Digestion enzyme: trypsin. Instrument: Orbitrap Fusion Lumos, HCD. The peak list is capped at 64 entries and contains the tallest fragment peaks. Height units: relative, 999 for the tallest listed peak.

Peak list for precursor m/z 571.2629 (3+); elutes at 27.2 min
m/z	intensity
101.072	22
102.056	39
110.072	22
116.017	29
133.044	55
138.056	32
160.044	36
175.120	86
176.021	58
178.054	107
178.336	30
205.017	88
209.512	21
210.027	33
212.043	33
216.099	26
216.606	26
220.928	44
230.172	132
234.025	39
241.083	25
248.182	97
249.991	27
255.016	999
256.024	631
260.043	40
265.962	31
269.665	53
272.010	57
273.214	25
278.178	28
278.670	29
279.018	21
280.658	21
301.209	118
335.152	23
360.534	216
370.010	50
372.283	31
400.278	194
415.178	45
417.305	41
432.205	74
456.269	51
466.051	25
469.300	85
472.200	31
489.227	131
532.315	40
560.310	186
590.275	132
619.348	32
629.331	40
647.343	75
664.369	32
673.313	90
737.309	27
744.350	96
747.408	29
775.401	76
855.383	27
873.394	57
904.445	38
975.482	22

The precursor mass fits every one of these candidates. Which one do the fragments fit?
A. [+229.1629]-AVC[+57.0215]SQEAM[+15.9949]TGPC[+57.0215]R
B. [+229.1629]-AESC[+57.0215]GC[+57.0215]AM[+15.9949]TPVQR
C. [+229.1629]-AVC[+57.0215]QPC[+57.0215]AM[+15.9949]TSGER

(A)

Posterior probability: 0.99
Peak annotations: 101.072 (immonium Q), 102.056 (immonium E), 133.044 (immonium C(cam)), 175.120 (y(1)), 216.606 (y(3)++), 230.172 (tag ion), 273.214 (a(1)), 301.209 (b(1)), 335.152 (y(2)), 372.283 (a(2)), 400.278 (b(2)), 415.178 (y(3)-NH3), 432.205 (y(3)), 472.200 (y(4)-NH3), 489.227 (y(4)), 532.315 (a(3)), 560.310 (b(3)), 590.275 (y(5)), 619.348 (a(4)), 629.331 (b(4)-H2O), 647.343 (b(4)), 673.313 (y(6)-CH4SO), 737.309 (y(6)), 744.350 (y(7)-CH4SO), 747.408 (a(5)), 775.401 (b(5)), 873.394 (y(8)-CH4SO), 904.445 (b(6)), 975.482 (b(7))